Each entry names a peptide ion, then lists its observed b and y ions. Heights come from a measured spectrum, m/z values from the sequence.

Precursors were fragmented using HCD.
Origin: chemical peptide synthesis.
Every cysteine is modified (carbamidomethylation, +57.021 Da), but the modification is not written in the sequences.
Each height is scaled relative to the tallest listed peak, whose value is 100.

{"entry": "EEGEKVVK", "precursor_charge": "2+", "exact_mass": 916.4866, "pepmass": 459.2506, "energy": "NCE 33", "peaks": [
  {"productMz": 147.11, "intensity": 100, "annotation": "y1"},
  {"productMz": 246.18, "intensity": 38, "annotation": "y2"},
  {"productMz": 259.09, "intensity": 11, "annotation": "b2"},
  {"productMz": 330.21, "intensity": 25, "annotation": "y6^2+"},
  {"productMz": 345.25, "intensity": 24, "annotation": "y3"},
  {"productMz": 394.73, "intensity": 9, "annotation": "y7^2+"},
  {"productMz": 473.34, "intensity": 24, "annotation": "y4"},
  {"productMz": 602.39, "intensity": 10, "annotation": "y5"},
  {"productMz": 659.41, "intensity": 75, "annotation": "y6"},
  {"productMz": 672.32, "intensity": 9, "annotation": "b6"},
  {"productMz": 771.39, "intensity": 9, "annotation": "b7"},
  {"productMz": 788.45, "intensity": 15, "annotation": "y7"}
]}

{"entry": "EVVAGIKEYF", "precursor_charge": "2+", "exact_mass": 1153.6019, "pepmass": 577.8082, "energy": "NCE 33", "peaks": [
  {"productMz": 166.09, "intensity": 56, "annotation": "y1"},
  {"productMz": 229.12, "intensity": 100, "annotation": "b2"},
  {"productMz": 328.19, "intensity": 20, "annotation": "b3"},
  {"productMz": 329.15, "intensity": 11, "annotation": "y2"},
  {"productMz": 399.22, "intensity": 5, "annotation": "b4"},
  {"productMz": 456.25, "intensity": 7, "annotation": "b5"},
  {"productMz": 458.19, "intensity": 2, "annotation": "y3"},
  {"productMz": 569.33, "intensity": 3, "annotation": "b6"},
  {"productMz": 586.29, "intensity": 56, "annotation": "y4"},
  {"productMz": 697.42, "intensity": 1, "annotation": "b7"},
  {"productMz": 699.37, "intensity": 9, "annotation": "y5"},
  {"productMz": 756.39, "intensity": 42, "annotation": "y6"},
  {"productMz": 826.47, "intensity": 11, "annotation": "b8"},
  {"productMz": 827.43, "intensity": 48, "annotation": "y7"},
  {"productMz": 926.50, "intensity": 26, "annotation": "y8"},
  {"productMz": 989.53, "intensity": 4, "annotation": "b9"}
]}

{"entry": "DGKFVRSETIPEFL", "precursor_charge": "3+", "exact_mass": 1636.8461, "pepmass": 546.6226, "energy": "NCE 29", "peaks": [
  {"productMz": 132.10, "intensity": 100, "annotation": "y1"},
  {"productMz": 279.17, "intensity": 72, "annotation": "y2"},
  {"productMz": 301.15, "intensity": 4, "annotation": "b3"},
  {"productMz": 448.22, "intensity": 5, "annotation": "b4"},
  {"productMz": 460.24, "intensity": 6, "annotation": "b8^2+"},
  {"productMz": 505.27, "intensity": 12, "annotation": "y4"},
  {"productMz": 510.76, "intensity": 30, "annotation": "b9^2+"},
  {"productMz": 567.30, "intensity": 78, "annotation": "b10^2+"},
  {"productMz": 615.83, "intensity": 24, "annotation": "b11^2+"},
  {"productMz": 680.35, "intensity": 93, "annotation": "b12^2+"},
  {"productMz": 703.39, "intensity": 5, "annotation": "b6"},
  {"productMz": 719.40, "intensity": 2, "annotation": "y6"},
  {"productMz": 753.88, "intensity": 14, "annotation": "b13^2+"},
  {"productMz": 919.46, "intensity": 3, "annotation": "b8"},
  {"productMz": 1020.51, "intensity": 11, "annotation": "b9"},
  {"productMz": 1133.59, "intensity": 62, "annotation": "b10"},
  {"productMz": 1359.69, "intensity": 13, "annotation": "b12"}
]}

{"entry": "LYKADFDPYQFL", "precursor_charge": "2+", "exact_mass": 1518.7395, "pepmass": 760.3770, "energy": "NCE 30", "peaks": [
  {"productMz": 132.10, "intensity": 17, "annotation": "y1"},
  {"productMz": 277.15, "intensity": 13, "annotation": "b2"},
  {"productMz": 279.17, "intensity": 100, "annotation": "y2"},
  {"productMz": 405.25, "intensity": 6, "annotation": "b3"},
  {"productMz": 407.23, "intensity": 6, "annotation": "y3"},
  {"productMz": 427.21, "intensity": 7, "annotation": "b7^2+"},
  {"productMz": 475.73, "intensity": 24, "annotation": "b8^2+"},
  {"productMz": 476.29, "intensity": 9, "annotation": "b4"},
  {"productMz": 557.27, "intensity": 6, "annotation": "b9^2+"},
  {"productMz": 591.31, "intensity": 12, "annotation": "b5"},
  {"productMz": 621.30, "intensity": 16, "annotation": "b10^2+"},
  {"productMz": 667.34, "intensity": 19, "annotation": "y5"},
  {"productMz": 694.83, "intensity": 4, "annotation": "b11^2+"},
  {"productMz": 738.38, "intensity": 17, "annotation": "b6"},
  {"productMz": 782.37, "intensity": 4, "annotation": "y6"},
  {"productMz": 853.41, "intensity": 73, "annotation": "b7"},
  {"productMz": 950.46, "intensity": 7, "annotation": "b8"},
  {"productMz": 1113.53, "intensity": 32, "annotation": "b9"},
  {"productMz": 1241.58, "intensity": 44, "annotation": "b10"},
  {"productMz": 1243.60, "intensity": 5, "annotation": "y10"}
]}

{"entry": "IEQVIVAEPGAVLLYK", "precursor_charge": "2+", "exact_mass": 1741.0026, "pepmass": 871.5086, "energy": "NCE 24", "peaks": [
  {"productMz": 147.11, "intensity": 3, "annotation": "y1"},
  {"productMz": 243.13, "intensity": 12, "annotation": "b2"},
  {"productMz": 310.18, "intensity": 10, "annotation": "y2"},
  {"productMz": 371.19, "intensity": 83, "annotation": "b3"},
  {"productMz": 423.26, "intensity": 12, "annotation": "y3"},
  {"productMz": 470.26, "intensity": 94, "annotation": "b4"},
  {"productMz": 536.34, "intensity": 11, "annotation": "y4"},
  {"productMz": 583.34, "intensity": 54, "annotation": "b5"},
  {"productMz": 635.41, "intensity": 3, "annotation": "y5"},
  {"productMz": 682.41, "intensity": 30, "annotation": "b6"},
  {"productMz": 706.45, "intensity": 1, "annotation": "y6"},
  {"productMz": 750.45, "intensity": 5, "annotation": "y14^2+"},
  {"productMz": 753.45, "intensity": 16, "annotation": "b7"},
  {"productMz": 763.47, "intensity": 3, "annotation": "y7"},
  {"productMz": 860.52, "intensity": 95, "annotation": "y8"},
  {"productMz": 882.49, "intensity": 18, "annotation": "b8"},
  {"productMz": 989.57, "intensity": 48, "annotation": "y9"},
  {"productMz": 1060.60, "intensity": 100, "annotation": "y10"},
  {"productMz": 1159.67, "intensity": 97, "annotation": "y11"},
  {"productMz": 1206.67, "intensity": 1, "annotation": "b12"},
  {"productMz": 1272.76, "intensity": 62, "annotation": "y12"},
  {"productMz": 1319.76, "intensity": 1, "annotation": "b13"},
  {"productMz": 1371.82, "intensity": 15, "annotation": "y13"},
  {"productMz": 1499.88, "intensity": 2, "annotation": "y14"}
]}

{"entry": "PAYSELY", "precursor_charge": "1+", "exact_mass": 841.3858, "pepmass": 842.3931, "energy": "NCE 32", "peaks": [
  {"productMz": 169.10, "intensity": 100, "annotation": "b2"},
  {"productMz": 182.08, "intensity": 10, "annotation": "y1"},
  {"productMz": 295.17, "intensity": 13, "annotation": "y2"},
  {"productMz": 332.16, "intensity": 70, "annotation": "b3"},
  {"productMz": 419.19, "intensity": 31, "annotation": "b4"},
  {"productMz": 548.24, "intensity": 65, "annotation": "b5"},
  {"productMz": 661.32, "intensity": 19, "annotation": "b6"}
]}

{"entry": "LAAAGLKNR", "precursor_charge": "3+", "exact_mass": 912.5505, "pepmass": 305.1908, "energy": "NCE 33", "peaks": [
  {"productMz": 175.12, "intensity": 32, "annotation": "y1"},
  {"productMz": 185.13, "intensity": 13, "annotation": "b2"},
  {"productMz": 209.13, "intensity": 5, "annotation": "y3^2+"},
  {"productMz": 265.67, "intensity": 15, "annotation": "y4^2+"},
  {"productMz": 289.16, "intensity": 30, "annotation": "y2"},
  {"productMz": 294.18, "intensity": 61, "annotation": "y5^2+"},
  {"productMz": 329.70, "intensity": 62, "annotation": "y6^2+"},
  {"productMz": 365.22, "intensity": 30, "annotation": "y7^2+"},
  {"productMz": 400.74, "intensity": 9, "annotation": "y8^2+"},
  {"productMz": 417.26, "intensity": 79, "annotation": "y3"},
  {"productMz": 530.34, "intensity": 19, "annotation": "y4"},
  {"productMz": 587.36, "intensity": 100, "annotation": "y5"},
  {"productMz": 658.40, "intensity": 85, "annotation": "y6"},
  {"productMz": 729.44, "intensity": 11, "annotation": "y7"}
]}

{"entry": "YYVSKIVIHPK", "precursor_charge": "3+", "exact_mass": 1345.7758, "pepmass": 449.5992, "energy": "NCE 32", "peaks": [
  {"productMz": 147.11, "intensity": 12, "annotation": "y1"},
  {"productMz": 244.17, "intensity": 100, "annotation": "y2"},
  {"productMz": 297.19, "intensity": 5, "annotation": "y5^2+"},
  {"productMz": 327.13, "intensity": 28, "annotation": "b2"},
  {"productMz": 353.73, "intensity": 1, "annotation": "y6^2+"},
  {"productMz": 381.22, "intensity": 28, "annotation": "y3"},
  {"productMz": 417.78, "intensity": 21, "annotation": "y7^2+"},
  {"productMz": 426.20, "intensity": 4, "annotation": "b3"},
  {"productMz": 461.30, "intensity": 36, "annotation": "y8^2+"},
  {"productMz": 494.31, "intensity": 25, "annotation": "y4"},
  {"productMz": 510.83, "intensity": 31, "annotation": "y9^2+"},
  {"productMz": 513.23, "intensity": 3, "annotation": "b4"},
  {"productMz": 592.36, "intensity": 34, "annotation": "y10^2+"},
  {"productMz": 593.38, "intensity": 70, "annotation": "y5"},
  {"productMz": 641.33, "intensity": 2, "annotation": "b5"},
  {"productMz": 706.46, "intensity": 63, "annotation": "y6"},
  {"productMz": 754.41, "intensity": 4, "annotation": "b6"},
  {"productMz": 834.56, "intensity": 10, "annotation": "y7"},
  {"productMz": 853.48, "intensity": 2, "annotation": "b7"},
  {"productMz": 921.59, "intensity": 25, "annotation": "y8"},
  {"productMz": 966.57, "intensity": 1, "annotation": "b8"}
]}

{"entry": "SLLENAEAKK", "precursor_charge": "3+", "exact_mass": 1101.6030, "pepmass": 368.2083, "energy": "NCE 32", "peaks": [
  {"productMz": 147.11, "intensity": 44, "annotation": "y1"},
  {"productMz": 173.63, "intensity": 3, "annotation": "y3^2+"},
  {"productMz": 201.12, "intensity": 53, "annotation": "b2"},
  {"productMz": 273.67, "intensity": 4, "annotation": "y5^2+"},
  {"productMz": 275.21, "intensity": 40, "annotation": "y2"},
  {"productMz": 314.21, "intensity": 4, "annotation": "b3"},
  {"productMz": 330.69, "intensity": 6, "annotation": "y6^2+"},
  {"productMz": 346.24, "intensity": 55, "annotation": "y3"},
  {"productMz": 395.21, "intensity": 6, "annotation": "y7^2+"},
  {"productMz": 443.25, "intensity": 4, "annotation": "b4"},
  {"productMz": 451.75, "intensity": 12, "annotation": "y8^2+"},
  {"productMz": 475.29, "intensity": 32, "annotation": "y4"},
  {"productMz": 546.32, "intensity": 36, "annotation": "y5"},
  {"productMz": 557.29, "intensity": 2, "annotation": "b5"},
  {"productMz": 660.37, "intensity": 100, "annotation": "y6"},
  {"productMz": 789.41, "intensity": 62, "annotation": "y7"},
  {"productMz": 902.49, "intensity": 3, "annotation": "y8"}
]}

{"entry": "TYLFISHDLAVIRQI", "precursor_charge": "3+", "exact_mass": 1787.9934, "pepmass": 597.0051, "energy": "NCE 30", "peaks": [
  {"productMz": 132.10, "intensity": 5, "annotation": "y1"},
  {"productMz": 265.12, "intensity": 61, "annotation": "b2"},
  {"productMz": 378.20, "intensity": 11, "annotation": "b3"},
  {"productMz": 416.26, "intensity": 13, "annotation": "y3"},
  {"productMz": 529.35, "intensity": 24, "annotation": "y4"},
  {"productMz": 532.81, "intensity": 16, "annotation": "y9^2+"},
  {"productMz": 576.33, "intensity": 29, "annotation": "y10^2+"},
  {"productMz": 628.41, "intensity": 21, "annotation": "y5"},
  {"productMz": 632.87, "intensity": 18, "annotation": "y11^2+"},
  {"productMz": 699.45, "intensity": 24, "annotation": "y6"},
  {"productMz": 706.41, "intensity": 58, "annotation": "y12^2+"},
  {"productMz": 762.95, "intensity": 100, "annotation": "y13^2+"},
  {"productMz": 812.54, "intensity": 13, "annotation": "y7"},
  {"productMz": 844.48, "intensity": 8, "annotation": "y14^2+"},
  {"productMz": 927.56, "intensity": 16, "annotation": "y8"},
  {"productMz": 977.47, "intensity": 3, "annotation": "b8"},
  {"productMz": 1064.62, "intensity": 5, "annotation": "y9"},
  {"productMz": 1151.65, "intensity": 11, "annotation": "y10"},
  {"productMz": 1161.59, "intensity": 3, "annotation": "b10"}
]}